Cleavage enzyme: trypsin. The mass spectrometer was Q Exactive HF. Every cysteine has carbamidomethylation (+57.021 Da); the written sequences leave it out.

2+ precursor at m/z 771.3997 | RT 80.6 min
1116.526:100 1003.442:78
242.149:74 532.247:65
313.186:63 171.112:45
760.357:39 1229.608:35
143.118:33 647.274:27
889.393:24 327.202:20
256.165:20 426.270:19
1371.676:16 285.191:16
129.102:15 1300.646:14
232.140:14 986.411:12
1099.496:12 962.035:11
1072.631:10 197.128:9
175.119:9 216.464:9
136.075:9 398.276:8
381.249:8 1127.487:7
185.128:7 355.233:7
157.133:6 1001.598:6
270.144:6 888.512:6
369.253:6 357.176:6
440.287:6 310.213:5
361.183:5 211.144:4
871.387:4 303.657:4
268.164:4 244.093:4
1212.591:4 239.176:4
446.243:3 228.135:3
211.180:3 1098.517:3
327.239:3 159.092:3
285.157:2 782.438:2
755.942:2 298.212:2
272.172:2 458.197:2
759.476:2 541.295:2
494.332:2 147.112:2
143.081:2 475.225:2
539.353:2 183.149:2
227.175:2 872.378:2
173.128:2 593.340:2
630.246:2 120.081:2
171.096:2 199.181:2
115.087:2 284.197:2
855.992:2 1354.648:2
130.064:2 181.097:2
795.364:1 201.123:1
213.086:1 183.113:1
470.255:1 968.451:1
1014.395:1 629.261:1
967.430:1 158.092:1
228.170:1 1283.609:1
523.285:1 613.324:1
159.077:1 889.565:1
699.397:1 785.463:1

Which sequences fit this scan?
- AVAAILNELDGNEGR: 99%

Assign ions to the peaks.
115.087 [int. AA-CO], 143.081 [int. AA], 143.118 [a2], 157.133 [int. AI-CO], 158.092 [y1-NH3], 171.112 [b2], 175.119 [y1], 185.128 [int. AI], 199.181 [int. IL-CO], 227.175 [int. IL], 228.135 [int. LN], 232.140 [y2], 242.149 [b3], 244.093 [int. NE], 256.165 [int. AAI], 285.191 [a4], 298.212 [int. AIL], 313.186 [b4], 355.233 [int. VAAI], 357.176 [int. LNE], 361.183 [y3], 398.276 [a5], 426.270 [b5], 458.197 [y4-NH3], 475.225 [y4], 532.247 [y5], 539.353 [b6], 629.261 [y6-H2O], 630.246 [y6-NH3], 647.274 [y6], 760.357 [y7], 782.438 [b8], 871.387 [y8-H2O], 872.378 [y8-NH3], 889.393 [y8], 986.411 [y9-NH3], 1003.442 [y9], 1098.517 [y10-H2O], 1099.496 [y10-NH3], 1116.526 [y10], 1212.591 [y11-NH3], 1229.608 [y11], 1283.609 [y12-NH3], 1300.646 [y12], 1354.648 [y13-NH3], 1371.676 [y13]

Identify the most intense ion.
At m/z 1116.526: y10, corresponding to the last 10 residues (LNELDGNEGR), charge 1+.

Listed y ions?
y1, y2, y3, y4, y5, y6, y7, y8, y9, y10, y11, y12 and y13.